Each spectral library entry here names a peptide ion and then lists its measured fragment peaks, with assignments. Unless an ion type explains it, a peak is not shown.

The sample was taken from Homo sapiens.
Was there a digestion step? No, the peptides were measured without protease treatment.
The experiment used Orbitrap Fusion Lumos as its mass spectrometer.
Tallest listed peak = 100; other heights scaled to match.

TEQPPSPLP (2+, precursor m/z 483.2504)
'101.071','5' (imm. Q)
'116.071','100' (y1)
'203.103','9' (a2)
'211.145','9' (y2-H2O)
'231.098','11' (b2)
'264.135','13' (int(PPS-H2O))
'282.146','20' (int(PPS))
'359.157','9' (b3)
'456.210','7' (b4)
'492.283','66' (y5-H2O)
'607.347','31' (y6)
'622.285','50' (b6-H2O)
'640.295','40' (b6)
'737.350','7' (b7)
'832.422','11' (b8-H2O)
'850.433','30' (b8)
Est. probability: 99%

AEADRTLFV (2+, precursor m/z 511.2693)
'102.055','5' (imm. E)
'118.087','8' (y1)
'120.081','28' (imm. F)
'173.093','24' (a2)
'201.088','20' (b2)
'265.156','21' (y2)
'371.242','2' (int(RTL))
'543.255','3' (b5)
'635.390','4' (y5)
'644.303','12' (b6)
'729.392','30' (a7)
'750.418','13' (y6)
'757.387','70' (b7)
'821.455','100' (y7)
'876.460','21' (a8)
'904.456','46' (b8)
'932.487','4' (y8-H2O)
'950.497','8' (y8)
Est. probability: 99%